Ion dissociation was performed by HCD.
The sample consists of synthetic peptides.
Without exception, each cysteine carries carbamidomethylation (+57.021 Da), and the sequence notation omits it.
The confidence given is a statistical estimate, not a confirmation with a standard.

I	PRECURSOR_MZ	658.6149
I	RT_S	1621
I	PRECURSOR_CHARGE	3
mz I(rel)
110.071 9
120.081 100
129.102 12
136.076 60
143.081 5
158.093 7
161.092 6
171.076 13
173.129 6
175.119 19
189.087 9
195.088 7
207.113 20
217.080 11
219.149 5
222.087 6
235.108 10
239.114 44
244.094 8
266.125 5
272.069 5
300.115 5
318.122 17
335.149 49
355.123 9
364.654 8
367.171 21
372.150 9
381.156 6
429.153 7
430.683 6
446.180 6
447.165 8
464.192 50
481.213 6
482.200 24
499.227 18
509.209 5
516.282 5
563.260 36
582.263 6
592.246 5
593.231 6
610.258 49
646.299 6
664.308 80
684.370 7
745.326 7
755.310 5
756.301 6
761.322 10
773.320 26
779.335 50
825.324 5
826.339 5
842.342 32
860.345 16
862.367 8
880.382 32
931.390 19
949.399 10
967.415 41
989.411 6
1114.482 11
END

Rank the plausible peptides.
THQDQYSFSTDTVECR [99%]

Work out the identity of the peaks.
  110.071 immonium H
  120.081 immonium F
  136.076 immonium Y
  158.093 y1-17
  161.092 int. ST-28
  171.076 int. ST-18
  175.119 y1
  189.087 int. ST
  207.113 int. SF-28
  217.080 int. TD
  235.108 int. SF
  239.114 b2
  244.094 int. QD
  266.125 int. HQ
  318.122 y2-17
  335.149 y2
  367.171 b3
  372.150 int. QDQ
  430.683 b7(2+)
  446.180 y3-18
  447.165 y3-17
  464.192 y3
  482.200 b4
  509.209 int. HQDQ
  563.260 y4
  582.263 a5
  592.246 b5-18
  593.231 b5-17
  610.258 b5
  646.299 y5-18
  664.308 y5
  745.326 a6
  755.310 b6-18
  756.301 b6-17
  761.322 y6-18
  773.320 b6
  779.335 y6
  842.342 b7-18
  860.345 b7
  862.367 y7-18
  880.382 y7
  949.399 y8-18
  967.415 y8
  989.411 b8-18
  1114.482 y9